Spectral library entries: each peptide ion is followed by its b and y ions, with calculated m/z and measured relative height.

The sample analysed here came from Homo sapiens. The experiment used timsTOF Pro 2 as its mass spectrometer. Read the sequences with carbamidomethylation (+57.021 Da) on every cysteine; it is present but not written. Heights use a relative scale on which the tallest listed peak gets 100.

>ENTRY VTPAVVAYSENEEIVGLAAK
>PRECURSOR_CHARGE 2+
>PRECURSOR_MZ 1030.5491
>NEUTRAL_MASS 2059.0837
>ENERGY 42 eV
218.150,100 "y2" / 289.187,67 "y3" / 369.213,53 "b4" / 402.271,25 "y4" / 459.293,62 "y5"
468.282,38 "b5" / 558.361,39 "y6" / 567.350,79 "b6" / 638.387,47 "b7" / 671.445,54 "y7"
801.451,58 "b8" / 888.483,38 "b9" / 929.530,15 "y9" / 1017.525,16 "b10" / 1043.573,35 "y10"
1259.648,42 "y12" / 1260.611,17 "b12" / 1422.711,18 "y13" / 1493.748,36 "y14"

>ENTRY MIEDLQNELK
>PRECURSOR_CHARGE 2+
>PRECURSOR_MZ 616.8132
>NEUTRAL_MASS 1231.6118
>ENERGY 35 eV
389.239,49 "y3" / 489.201,33 "b4" / 631.341,54 "y5" / 744.425,39 "y6" / 859.452,100 "y7"
973.430,53 "b8" / 988.495,35 "y8" / 1101.579,42 "y9"

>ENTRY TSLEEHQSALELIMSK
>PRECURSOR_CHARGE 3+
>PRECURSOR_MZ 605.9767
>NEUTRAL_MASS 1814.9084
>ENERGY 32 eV
365.185,62 "y3" / 456.707,65 "b8++" / 478.269,56 "y4" / 560.256,63 "b5" / 591.353,73 "y5"
628.837,66 "y11++" / 697.315,69 "b6" / 720.396,48 "y6" / 757.880,63 "y13++" / 814.422,88 "y14++"
825.374,32 "b7" / 833.480,66 "y7" / 857.938,94 "y15++" / 983.443,42 "b9" / 991.549,100 "y9"
1119.608,53 "y10"

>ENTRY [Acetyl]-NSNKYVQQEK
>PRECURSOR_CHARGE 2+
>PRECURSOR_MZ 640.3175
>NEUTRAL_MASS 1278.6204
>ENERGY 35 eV
244.093,100 "b2" / 276.155,85 "y2" / 748.362,70 "b6" / 1004.480,75 "b8" / 1133.522,59 "b9"

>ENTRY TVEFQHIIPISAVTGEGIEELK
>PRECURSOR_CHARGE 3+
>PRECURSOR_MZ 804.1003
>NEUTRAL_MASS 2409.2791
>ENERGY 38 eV
260.197,31 "y2" / 330.166,25 "b3" / 389.239,31 "y3" / 428.222,29 "b7++" / 484.764,29 "b8++"
488.253,39 "y9++" / 518.282,30 "y4" / 533.290,33 "b9++" / 589.832,24 "b10++" / 605.293,39 "b5"
668.867,15 "b12++" / 688.388,24 "y6" / 718.401,31 "b13++" / 721.891,21 "y14++" / 742.352,20 "b6"
768.925,23 "b14++" / 778.432,4 "y15++" / 817.430,8 "y7" / 855.436,41 "b7" / 874.452,56 "y8"
968.520,100 "b8" / 975.499,59 "y9" / 1065.573,13 "b9" / 1074.568,8 "y10" / 1105.589,10 "y20++"
1145.605,31 "y11" / 1178.657,28 "b10" / 1232.637,20 "y12" / 1265.689,10 "b11" / 1336.726,16 "b12"
1345.721,10 "y13" / 1435.794,4 "b13"

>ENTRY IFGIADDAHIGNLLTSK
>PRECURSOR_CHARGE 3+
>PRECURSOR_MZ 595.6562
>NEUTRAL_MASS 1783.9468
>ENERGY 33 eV
318.181,67 "b3" / 335.193,77 "y3" / 448.277,59 "y4" / 561.361,23 "y5" / 669.346,56 "b13++"
677.852,81 "y13++" / 732.425,79 "y7" / 734.394,67 "y14++" / 762.904,74 "y15++" / 836.439,100 "y16++"
845.509,12 "y8" / 940.452,11 "b9" / 982.568,51 "y9" / 1168.632,48 "y11" / 1354.696,52 "y13"

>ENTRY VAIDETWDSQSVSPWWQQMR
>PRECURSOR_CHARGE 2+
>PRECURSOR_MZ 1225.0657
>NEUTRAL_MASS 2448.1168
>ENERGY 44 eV
306.159,63 "y2" / 434.218,100 "y3" / 562.277,73 "y4" / 629.314,48 "b6" / 748.356,77 "y5"
815.393,84 "b7" / 1031.488,34 "y7" / 1118.520,56 "y8" / 1145.511,38 "b10" / 1217.588,65 "y9"
1304.620,33 "y10" / 1331.611,44 "b12" / 1418.643,74 "b13" / 1432.679,11 "y11" / 1634.738,11 "y13"

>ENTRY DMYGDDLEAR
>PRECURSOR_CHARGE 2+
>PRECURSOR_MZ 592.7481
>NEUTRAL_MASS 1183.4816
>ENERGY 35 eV
246.156,49 "y2" / 247.075,62 "b2" / 375.199,62 "y3" / 488.283,26 "y4" / 603.310,39 "y5"
718.337,42 "y6" / 775.358,100 "y7" / 810.297,30 "b7" / 938.421,38 "y8"

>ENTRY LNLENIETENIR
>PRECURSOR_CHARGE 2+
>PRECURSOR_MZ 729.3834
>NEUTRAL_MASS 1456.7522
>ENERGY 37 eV
228.134,70 "b2" / 341.218,60 "b3" / 402.246,49 "y3" / 470.261,37 "b4" / 531.289,44 "y4"
584.304,39 "b5" / 632.336,38 "y5" / 697.388,62 "b6" / 761.379,100 "y6" / 874.463,58 "y7"
988.506,27 "y8" / 1117.548,28 "y9" / 1230.632,15 "y10" / 1344.675,34 "y11"

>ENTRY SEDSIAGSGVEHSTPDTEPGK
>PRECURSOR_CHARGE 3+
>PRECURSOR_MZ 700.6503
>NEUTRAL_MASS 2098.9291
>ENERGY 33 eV
217.082,100 "b2" / 301.187,62 "y3" / 332.109,68 "b3" / 419.141,43 "b4" / 531.277,34 "y5"
532.225,34 "b5" / 534.751,62 "y10++" / 585.257,42 "b12++" / 599.273,31 "y11++" / 603.262,50 "b6"
628.773,51 "b13++" / 646.304,61 "y6" / 660.284,6 "b7" / 677.318,37 "y13++" / 720.834,79 "y14++"
743.357,35 "y7" / 749.344,78 "y15++" / 784.863,75 "y16++" / 785.337,60 "b16++" / 841.405,56 "y17++"
844.405,23 "y8" / 884.921,52 "y18++" / 931.437,58 "y9" / 942.435,50 "y19++" / 1068.496,43 "y10"